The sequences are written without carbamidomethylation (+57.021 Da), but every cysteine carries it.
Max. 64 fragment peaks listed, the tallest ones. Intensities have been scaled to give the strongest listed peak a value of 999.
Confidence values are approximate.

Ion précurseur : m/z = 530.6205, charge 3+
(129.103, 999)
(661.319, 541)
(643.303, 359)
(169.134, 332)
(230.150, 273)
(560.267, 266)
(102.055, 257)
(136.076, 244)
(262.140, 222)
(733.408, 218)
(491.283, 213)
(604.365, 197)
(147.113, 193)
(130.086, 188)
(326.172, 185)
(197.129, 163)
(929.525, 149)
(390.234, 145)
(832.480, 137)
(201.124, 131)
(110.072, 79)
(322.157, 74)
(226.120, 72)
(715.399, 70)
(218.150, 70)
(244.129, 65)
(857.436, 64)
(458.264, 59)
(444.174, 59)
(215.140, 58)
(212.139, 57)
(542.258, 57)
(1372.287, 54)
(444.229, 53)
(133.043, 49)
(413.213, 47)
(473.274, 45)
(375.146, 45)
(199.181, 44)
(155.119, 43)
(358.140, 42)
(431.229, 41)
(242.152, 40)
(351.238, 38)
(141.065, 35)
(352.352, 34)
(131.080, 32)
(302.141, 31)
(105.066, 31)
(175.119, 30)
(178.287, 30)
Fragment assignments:
147.11: y1 +K
262.14: y2 +D
390.23: y3 +K
491.28: y4 +T
604.37: y5 +L
733.41: y6 +E
832.48: y7 +V
929.53: y8 +P
431.23: b5
560.27: b6 +E
661.32: b7 +T
857.44: b9 +PV
129.10: y1-H2O
130.09: y1-NH3
244.13: y2-H2O
473.27: y4-H2O
715.40: y6-H2O
413.21: b5-H2O
542.26: b6-H2O
643.30: b7-H2O
322.16: b7-H2O^2
169.13: internal PV-CO
197.13: internal PV
212.14: internal TK-H2O
215.14: internal LT
230.15: internal TK
326.17: internal PVE
458.26: internal LTKD
102.06: immonium E
Sequence: KGTGSETPVELTKDK
Assignment confidence: firm, 98%
Modified residues: none; Precursor error: +5.6 ppm; Bonds covered: 10 of 14; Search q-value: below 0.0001; Protein: Fibronectin type-III domain-containing protein (HMPREF9195_00674, A0AA87NW58); Location: 266-280; Order not shown by the fragments: K1-S5

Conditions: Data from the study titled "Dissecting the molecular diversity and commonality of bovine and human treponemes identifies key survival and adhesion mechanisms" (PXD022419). The protein sample was treated with trypsin for digestion. MS/MS acquired on Q Exactive.